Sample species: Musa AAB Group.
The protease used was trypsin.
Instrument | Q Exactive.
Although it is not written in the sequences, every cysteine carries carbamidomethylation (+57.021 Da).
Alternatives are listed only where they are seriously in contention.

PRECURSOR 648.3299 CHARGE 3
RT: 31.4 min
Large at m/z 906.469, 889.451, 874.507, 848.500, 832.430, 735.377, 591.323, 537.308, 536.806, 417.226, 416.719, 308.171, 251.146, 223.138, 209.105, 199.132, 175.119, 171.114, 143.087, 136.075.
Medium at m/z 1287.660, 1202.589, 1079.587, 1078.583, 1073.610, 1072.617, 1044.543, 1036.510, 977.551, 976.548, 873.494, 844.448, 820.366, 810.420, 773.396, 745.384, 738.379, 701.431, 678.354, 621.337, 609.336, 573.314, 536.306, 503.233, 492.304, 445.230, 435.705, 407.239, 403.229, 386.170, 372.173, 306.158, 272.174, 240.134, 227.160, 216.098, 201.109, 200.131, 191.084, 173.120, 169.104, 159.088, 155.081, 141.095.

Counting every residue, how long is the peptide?
20 residues.

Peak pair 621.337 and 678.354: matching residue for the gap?
The spacing of 57.017 matches glycine (G), whose residue mass is 57.021.

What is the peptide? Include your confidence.
AHVVTTPGSGFGPGGEGFIR [0.99]

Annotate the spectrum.
175.119 y1, 209.105 b2, 308.171 b3, 407.239 b4, 416.719 y8^2, 445.230 y9^2, 591.323 b6-H2O, 609.336 b6, 621.337 y5, 678.354 y6, 735.377 y7, 832.430 y8, 889.451 y9

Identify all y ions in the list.
y1, y5, y6, y7, y8 and y9.